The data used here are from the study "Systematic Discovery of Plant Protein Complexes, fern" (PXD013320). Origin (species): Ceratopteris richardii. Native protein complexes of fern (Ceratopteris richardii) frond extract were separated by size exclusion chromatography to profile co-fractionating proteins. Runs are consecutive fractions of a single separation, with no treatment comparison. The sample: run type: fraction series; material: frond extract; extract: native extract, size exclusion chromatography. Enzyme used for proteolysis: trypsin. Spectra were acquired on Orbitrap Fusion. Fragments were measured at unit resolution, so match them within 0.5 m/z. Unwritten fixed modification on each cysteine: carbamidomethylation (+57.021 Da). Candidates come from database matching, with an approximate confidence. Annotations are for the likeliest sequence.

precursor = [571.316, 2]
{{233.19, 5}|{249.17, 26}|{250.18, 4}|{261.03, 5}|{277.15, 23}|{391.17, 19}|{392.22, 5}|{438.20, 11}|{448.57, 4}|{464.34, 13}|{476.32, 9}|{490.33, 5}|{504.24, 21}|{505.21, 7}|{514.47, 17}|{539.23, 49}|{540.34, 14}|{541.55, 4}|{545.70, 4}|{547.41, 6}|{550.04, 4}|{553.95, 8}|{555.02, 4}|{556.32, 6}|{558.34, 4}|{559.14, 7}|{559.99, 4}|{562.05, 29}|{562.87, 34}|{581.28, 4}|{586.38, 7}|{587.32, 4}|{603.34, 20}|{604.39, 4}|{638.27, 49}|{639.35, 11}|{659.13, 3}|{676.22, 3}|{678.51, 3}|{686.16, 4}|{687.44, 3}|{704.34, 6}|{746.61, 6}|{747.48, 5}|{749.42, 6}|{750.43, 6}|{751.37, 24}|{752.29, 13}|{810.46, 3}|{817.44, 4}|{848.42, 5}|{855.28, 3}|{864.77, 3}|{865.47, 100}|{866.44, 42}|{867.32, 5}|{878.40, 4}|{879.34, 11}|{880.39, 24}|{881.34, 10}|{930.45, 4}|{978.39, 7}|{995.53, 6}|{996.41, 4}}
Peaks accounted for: a2 at 249.17, b2 at 277.15, b3 at 391.17, b3+i at 392.22, y3 at 438.20, b4 at 504.24, b4+i at 505.21, y4 at 539.23, y4+i at 540.34, prec-H2O^2 at 562.05, b5-NH3 at 586.38, b5 at 603.34, b5+i at 604.39, y5 at 638.27, y5+i at 639.35, b6-NH3 at 687.44, b6 at 704.34, y6 at 751.37, y6+i at 752.29, y7-NH3 at 848.42, y7 at 865.47, y7+i at 866.44, b8 at 995.53, b8+i at 996.41
Ranked matches:
1. YLNLVTYQK: 0.99
Calculated monoisotopic mass: 1140.6179 Da
Cleavages seen: 6 of 8
From protein: LysM domain-containing protein (KP509_21G002800, A0A8T2S9Y8)
Stretches of unproven order: Y1-L2, Y7-Q8